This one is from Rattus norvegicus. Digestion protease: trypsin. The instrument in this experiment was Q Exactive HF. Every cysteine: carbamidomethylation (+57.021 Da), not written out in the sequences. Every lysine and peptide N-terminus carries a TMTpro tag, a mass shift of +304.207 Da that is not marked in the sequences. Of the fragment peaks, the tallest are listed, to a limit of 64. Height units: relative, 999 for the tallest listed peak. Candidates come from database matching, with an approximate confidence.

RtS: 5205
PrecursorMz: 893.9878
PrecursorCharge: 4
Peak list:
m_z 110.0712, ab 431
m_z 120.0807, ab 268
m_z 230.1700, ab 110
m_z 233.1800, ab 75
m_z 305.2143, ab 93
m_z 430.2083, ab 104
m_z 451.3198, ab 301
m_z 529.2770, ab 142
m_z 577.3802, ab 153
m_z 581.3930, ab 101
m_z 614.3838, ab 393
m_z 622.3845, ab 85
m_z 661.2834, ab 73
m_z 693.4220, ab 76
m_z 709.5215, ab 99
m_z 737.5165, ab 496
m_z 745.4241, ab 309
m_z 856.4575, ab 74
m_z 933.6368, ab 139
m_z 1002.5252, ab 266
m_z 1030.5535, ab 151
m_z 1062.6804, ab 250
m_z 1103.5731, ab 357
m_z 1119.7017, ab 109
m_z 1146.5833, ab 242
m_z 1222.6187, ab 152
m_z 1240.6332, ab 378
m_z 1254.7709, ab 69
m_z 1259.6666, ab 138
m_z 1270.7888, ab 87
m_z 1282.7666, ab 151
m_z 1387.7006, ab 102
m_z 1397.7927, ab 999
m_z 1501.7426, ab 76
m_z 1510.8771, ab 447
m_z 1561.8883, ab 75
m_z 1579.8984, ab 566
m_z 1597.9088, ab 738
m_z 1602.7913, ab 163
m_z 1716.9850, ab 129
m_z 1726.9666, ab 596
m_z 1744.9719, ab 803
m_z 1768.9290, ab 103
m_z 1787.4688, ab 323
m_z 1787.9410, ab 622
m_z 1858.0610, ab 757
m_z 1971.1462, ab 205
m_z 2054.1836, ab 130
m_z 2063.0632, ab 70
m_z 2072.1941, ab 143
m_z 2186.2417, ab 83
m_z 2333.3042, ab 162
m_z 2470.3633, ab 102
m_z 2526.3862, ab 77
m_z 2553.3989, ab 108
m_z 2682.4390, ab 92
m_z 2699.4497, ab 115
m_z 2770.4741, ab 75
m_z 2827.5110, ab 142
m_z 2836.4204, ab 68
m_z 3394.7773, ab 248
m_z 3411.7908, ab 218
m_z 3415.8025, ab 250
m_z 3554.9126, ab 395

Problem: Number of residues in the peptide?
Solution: 22 residues in total.

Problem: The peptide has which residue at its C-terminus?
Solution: Lysine (K)

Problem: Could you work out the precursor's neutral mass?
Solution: 3571.922 Da, which is the difference m/z − 1.00728 multiplied by 4.

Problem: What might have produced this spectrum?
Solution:
* KPVEGYDISFLITNFHTEQMYK (very strong)

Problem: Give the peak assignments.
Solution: b7 at 1397.7927 | b10 at 1744.9719 | b11 at 1858.0610 | b9 at 1597.9088 | b10-H2O at 1726.9666 | b9-H2O at 1579.8984 | b1 at 737.5165 | b8 at 1510.8771 | immonium H at 110.0712 | y2 at 614.3838 | y7 at 1240.6332 | y6 at 1103.5731 | y3 at 745.4241 | y1 at 451.3198 | immonium F at 120.0807 | y5 at 1002.5252 | b4 at 1062.6804 | b12 at 1971.1462 | y10 at 1602.7913 | b15 at 2333.3042 | y7-H2O at 1222.6187 | b6 at 1282.7666 | b13 at 2072.1941 | b3 at 933.6368 | b13-H2O at 2054.1836 | a10 at 1716.9850 | b5 at 1119.7017 | b17-H2O at 2553.3989 | b16 at 2470.3633 | y8 at 1387.7006 | a1 at 709.5215 | cleaved tag at 305.2143 | b18-H2O at 2682.4390 | b14 at 2186.2417 | y9 at 1501.7426 | y4-NH3 at 856.4575 | internal PVEGYD at 661.2834 | y14 at 2063.0632 | a6 at 1254.7709 | y21 at 2836.4204

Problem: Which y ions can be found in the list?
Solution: y1, y2, y3, y5, y6, y7, y8, y9, y10, y14 and y21.

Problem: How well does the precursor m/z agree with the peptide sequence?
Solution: The error is +0.4 ppm relative to the theoretical m/z of 893.9874.

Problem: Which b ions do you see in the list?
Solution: b1, b3, b4, b5, b6, b7, b8, b9, b10, b11, b12, b13, b14, b15 and b16.